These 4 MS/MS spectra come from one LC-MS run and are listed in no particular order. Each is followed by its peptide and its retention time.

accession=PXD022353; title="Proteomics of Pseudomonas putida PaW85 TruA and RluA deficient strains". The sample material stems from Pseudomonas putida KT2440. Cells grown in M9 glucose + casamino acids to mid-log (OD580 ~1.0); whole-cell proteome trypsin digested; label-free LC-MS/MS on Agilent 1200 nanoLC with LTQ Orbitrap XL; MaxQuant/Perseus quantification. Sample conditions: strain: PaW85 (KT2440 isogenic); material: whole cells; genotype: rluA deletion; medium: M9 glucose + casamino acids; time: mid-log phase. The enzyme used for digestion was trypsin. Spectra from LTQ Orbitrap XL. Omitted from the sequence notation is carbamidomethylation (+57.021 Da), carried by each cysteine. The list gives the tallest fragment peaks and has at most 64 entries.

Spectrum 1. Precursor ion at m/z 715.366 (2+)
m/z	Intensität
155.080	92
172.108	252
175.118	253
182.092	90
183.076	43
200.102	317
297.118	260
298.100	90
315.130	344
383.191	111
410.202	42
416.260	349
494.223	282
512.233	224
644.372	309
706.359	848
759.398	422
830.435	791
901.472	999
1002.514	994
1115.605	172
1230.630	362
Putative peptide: QADLTAADLDAAVR
Confidence: firm
Peak annotations: 172.108 = a2, 175.118 = y1, 182.092 = b2-18, 183.076 = b2-17, 200.102 = b2, 297.118 = b3-18, 298.100 = b3-17, 315.130 = b3, 410.202 = b4-18, 416.260 = y4, 512.233 = b5-17, 644.372 = y6, 706.359 = prec-18(2+), 759.398 = y7, 830.435 = y8, 901.472 = y9, 1002.514 = y10, 1115.605 = y11, 1230.630 = y12
Recorded at 132.6 min

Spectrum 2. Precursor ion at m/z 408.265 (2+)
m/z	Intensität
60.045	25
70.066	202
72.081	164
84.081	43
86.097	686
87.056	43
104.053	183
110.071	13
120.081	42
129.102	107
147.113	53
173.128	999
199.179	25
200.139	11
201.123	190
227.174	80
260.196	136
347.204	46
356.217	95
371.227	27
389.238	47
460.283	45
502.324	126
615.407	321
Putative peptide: SLLLELK
Confidence: firm
Peak annotations: 60.045 = a1, 84.081 = K-17 immonium, 86.097 = L/I immonium, 129.102 = y1-18, 147.113 = y1, 173.128 = a2, 199.179 = int(LL-28), 201.123 = b2, 227.174 = int(LL), 260.196 = y2, 356.217 = int(LLE), 371.227 = y3-18, 389.238 = y3, 502.324 = y4, 615.407 = y5
Recorded at 148.8 min

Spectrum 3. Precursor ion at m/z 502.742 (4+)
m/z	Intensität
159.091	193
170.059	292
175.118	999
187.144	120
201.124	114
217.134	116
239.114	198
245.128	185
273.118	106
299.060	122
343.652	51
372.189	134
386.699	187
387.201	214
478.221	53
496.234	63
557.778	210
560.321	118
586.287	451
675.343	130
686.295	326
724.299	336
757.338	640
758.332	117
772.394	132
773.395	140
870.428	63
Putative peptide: THQNQDLGPFIAHEMNR
Confidence: firm
Peak annotations: 175.118 = y1, 217.134 = int(PF-28), 239.114 = b2, 245.128 = int(PF), 343.652 = y5(2+), 372.189 = y9(3+), 496.234 = b9(2+), 557.778 = y9(2+), 586.287 = y10(2+), 686.295 = y5, 724.299 = b6, 757.338 = y6, 870.428 = y7
Recorded at 120.5 min

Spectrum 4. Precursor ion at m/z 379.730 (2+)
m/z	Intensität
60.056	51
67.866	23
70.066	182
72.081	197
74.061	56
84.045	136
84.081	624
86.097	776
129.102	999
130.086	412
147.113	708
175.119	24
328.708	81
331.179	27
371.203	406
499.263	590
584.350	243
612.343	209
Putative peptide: KANGQIK
Confidence: good
Peak annotations: 84.045 = Q-17 immonium, 84.081 = K-17 immonium, 86.097 = L/I immonium, 129.102 = y1-18, 130.086 = y1-17, 147.113 = y1, 371.203 = b4, 499.263 = b5, 584.350 = a6, 612.343 = b6
Recorded at 29.2 min